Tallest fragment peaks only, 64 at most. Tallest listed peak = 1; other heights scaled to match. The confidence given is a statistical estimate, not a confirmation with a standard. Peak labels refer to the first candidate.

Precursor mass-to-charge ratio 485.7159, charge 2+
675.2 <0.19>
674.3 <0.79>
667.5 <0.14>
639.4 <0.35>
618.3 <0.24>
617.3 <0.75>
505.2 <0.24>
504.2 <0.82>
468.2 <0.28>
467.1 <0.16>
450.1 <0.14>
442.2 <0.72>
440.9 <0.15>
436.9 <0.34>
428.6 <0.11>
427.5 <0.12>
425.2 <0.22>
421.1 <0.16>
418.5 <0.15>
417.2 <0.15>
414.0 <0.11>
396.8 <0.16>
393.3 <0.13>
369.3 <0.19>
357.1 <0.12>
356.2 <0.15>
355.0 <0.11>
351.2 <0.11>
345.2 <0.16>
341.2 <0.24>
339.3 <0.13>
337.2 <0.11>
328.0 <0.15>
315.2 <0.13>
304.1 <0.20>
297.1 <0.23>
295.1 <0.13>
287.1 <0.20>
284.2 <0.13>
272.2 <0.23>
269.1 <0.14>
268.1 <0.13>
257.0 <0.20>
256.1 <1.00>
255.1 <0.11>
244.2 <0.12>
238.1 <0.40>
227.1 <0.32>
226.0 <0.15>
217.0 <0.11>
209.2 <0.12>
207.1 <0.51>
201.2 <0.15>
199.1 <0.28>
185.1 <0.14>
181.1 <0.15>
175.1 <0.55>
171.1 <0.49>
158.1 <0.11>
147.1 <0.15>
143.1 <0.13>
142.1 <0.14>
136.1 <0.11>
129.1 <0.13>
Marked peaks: y1-NH3 at 158.1, y1 at 175.1, b2-H3PO4 at 199.1, b3-H3PO4 at 256.1, a2 at 269.1, y2-NH3 at 287.1, b2 at 297.1, y2 at 304.1, y3 at 417.2, p-H3PO4++ at 436.9, b4 at 467.1, y4 at 504.2, y4 M+1 at 505.2, y5 at 617.3, y5 M+1 at 618.3, y6 at 674.3, y6 M+1 at 675.2
Likeliest peptide: S(ph)EGLSLER
Confidence in the match: very strong
Monoisotopic mass: 969.4168 Da; Protein match: Hepatoma-derived growth factor-related protein 2 (Hdgfl2, Q3UMU9); Protein positions: 450-457; Organism: Mus musculus; Neutral mass: 969.417 Da; Residues whose order the peaks leave open: S1-E2

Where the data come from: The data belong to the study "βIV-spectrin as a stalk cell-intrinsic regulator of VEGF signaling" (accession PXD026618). Biological source: Mus musculus. Experimental condition: material: endothelial cells; extract: phosphopeptide enrichment, Fe-NTA. Instrument = Orbitrap Fusion Lumos. Fragments were measured at unit resolution, so match them within 0.5 m/z.